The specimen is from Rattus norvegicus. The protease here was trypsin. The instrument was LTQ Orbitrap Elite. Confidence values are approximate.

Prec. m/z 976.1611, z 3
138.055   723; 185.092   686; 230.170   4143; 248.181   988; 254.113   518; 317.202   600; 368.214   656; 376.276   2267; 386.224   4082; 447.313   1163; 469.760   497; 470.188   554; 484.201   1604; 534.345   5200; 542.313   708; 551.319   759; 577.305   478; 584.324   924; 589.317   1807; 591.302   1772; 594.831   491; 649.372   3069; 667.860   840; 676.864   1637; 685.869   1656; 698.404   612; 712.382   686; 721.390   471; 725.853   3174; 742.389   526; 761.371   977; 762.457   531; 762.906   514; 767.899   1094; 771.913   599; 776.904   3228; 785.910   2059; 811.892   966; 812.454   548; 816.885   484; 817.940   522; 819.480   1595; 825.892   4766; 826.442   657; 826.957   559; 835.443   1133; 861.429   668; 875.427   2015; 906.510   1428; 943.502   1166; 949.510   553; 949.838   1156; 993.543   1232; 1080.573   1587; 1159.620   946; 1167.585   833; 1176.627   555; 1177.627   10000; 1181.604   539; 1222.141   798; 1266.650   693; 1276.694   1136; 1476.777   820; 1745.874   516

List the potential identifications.
1) (tmt)-SS(ph)PK(tmt)ENPGDAEVPSSSGIDSAK(tmt) (95%)

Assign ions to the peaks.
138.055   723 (n/a); 185.092   686 (int(PS)); 230.170   4143 (cleaved tag); 248.181   988 (n/a); 254.113   518 (n/a); 317.202   600 (b1); 368.214   656 (n/a); 376.276   2267 (y1); 386.224   4082 (b2-H3PO4); 447.313   1163 (y2); 469.760   497 (b4++); 470.188   554 (int(PGDAE)); 484.201   1604 (b2); 534.345   5200 (y3); 542.313   708 (b6-H3PO4++); 551.319   759 (n/a); 577.305   478 (n/a); 584.324   924 (n/a); 589.317   1807 (y10++); 591.302   1772 (b6++); 594.831   491 (n/a); 649.372   3069 (y4); 667.860   840 (n/a); 676.864   1637 (b9-H3PO4++); 685.869   1656 (n/a); 698.404   612 (int(PK(tmt)EN)); 712.382   686 (b10-H3PO4++); 721.390   471 (n/a); 725.853   3174 (b9++); 742.389   526 (n/a); 761.371   977 (b10++); 762.457   531 (y5); 762.906   514 (n/a); 767.899   1094 (n/a); 771.913   599 (n/a); 776.904   3228 (b11-H3PO4++); 785.910   2059 (n/a); 811.892   966 (n/a); 812.454   548 (n/a); 816.885   484 (b11-H2O++); 817.940   522 (n/a); 819.480   1595 (y6); 825.892   4766 (b11++); 826.442   657 (b12-H3PO4++); 826.957   559 (n/a); 835.443   1133 (n/a); 861.429   668 (n/a); 875.427   2015 (b12++); 906.510   1428 (y7); 943.502   1166 (prec-H3PO4+++); 949.510   553 (n/a); 949.838   1156 (n/a); 993.543   1232 (y8); 1080.573   1587 (y9); 1159.620   946 (y10-H2O); 1167.585   833 (n/a); 1176.627   555 (n/a); 1177.627   10000 (y10); 1181.604   539 (b6); 1222.141   798 (y20++); 1266.650   693 (n/a); 1276.694   1136 (y11); 1476.777   820 (y13); 1745.874   516 (y16)

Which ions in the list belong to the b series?
b1, b2, b4, b6, b9, b10, b11 and b12.

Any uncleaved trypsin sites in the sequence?
Yes; the enzyme missed 1, after K4.

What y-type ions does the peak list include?
y1, y2, y3, y4, y5, y6, y7, y8, y9, y10, y11, y13, y16 and y20.